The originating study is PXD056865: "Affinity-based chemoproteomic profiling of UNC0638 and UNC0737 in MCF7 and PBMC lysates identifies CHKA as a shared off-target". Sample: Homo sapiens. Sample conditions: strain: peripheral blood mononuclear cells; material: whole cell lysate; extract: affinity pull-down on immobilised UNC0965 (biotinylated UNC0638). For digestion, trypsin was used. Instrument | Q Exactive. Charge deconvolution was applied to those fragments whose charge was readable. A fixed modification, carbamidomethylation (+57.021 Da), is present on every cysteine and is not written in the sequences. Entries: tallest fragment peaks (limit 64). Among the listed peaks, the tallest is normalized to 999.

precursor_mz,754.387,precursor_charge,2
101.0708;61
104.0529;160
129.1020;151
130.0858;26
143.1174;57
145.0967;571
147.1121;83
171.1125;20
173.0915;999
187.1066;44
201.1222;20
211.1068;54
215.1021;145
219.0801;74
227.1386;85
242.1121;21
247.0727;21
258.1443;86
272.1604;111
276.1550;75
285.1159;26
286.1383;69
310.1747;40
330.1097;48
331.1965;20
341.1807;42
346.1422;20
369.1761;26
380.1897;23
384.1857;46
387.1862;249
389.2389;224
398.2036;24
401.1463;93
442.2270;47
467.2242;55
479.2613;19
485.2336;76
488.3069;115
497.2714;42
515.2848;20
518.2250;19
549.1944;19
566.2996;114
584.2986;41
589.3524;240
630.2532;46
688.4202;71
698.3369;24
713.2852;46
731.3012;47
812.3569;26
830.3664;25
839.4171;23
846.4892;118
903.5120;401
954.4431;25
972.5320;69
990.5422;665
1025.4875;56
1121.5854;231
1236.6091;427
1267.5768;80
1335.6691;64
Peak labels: 147.1121 is y1 +K, 276.1550 is y2 +E, 389.2389 is y3 +L, 488.3069 is y4 +V, 589.3524 is y5 +T, 688.4202 is y6 +V, 846.4892 is y8 +GT, 903.5120 is y9 +G, 990.5422 is y10 +S, 1121.5854 is y11 +M, 1236.6091 is y12 +D, 1335.6691 is y13 +V, 173.0915 is b2 +TA, 272.1604 is b3 +V, 387.1862 is b4 +D, 518.2250 is b5 +M, 129.1020 is y1-H2O, 130.0858 is y1-NH3, 258.1443 is y2-H2O, 972.5320 is y10-H2O, 369.1761 is b4-H2O, 145.0967 is a2, 143.1174 is int(AV-CO), 171.1125 is int(AV), 187.1066 is int(VD-CO), 201.1222 is int(TV), 215.1021 is int(VD), 219.0801 is int(MS), 247.0727 is int(DM), 286.1383 is int(AVD), 346.1422 is int(VDM), 104.0529 is immonium M
Best candidate: TAVDMSGGTVTVLEK
ID confidence: 99%
Modified residues: none
Formula: C63H110N16O24S
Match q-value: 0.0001
Protein match: Neurotrophic factor BDNF precursor form (BDNF, P23560)
Species: Homo sapiens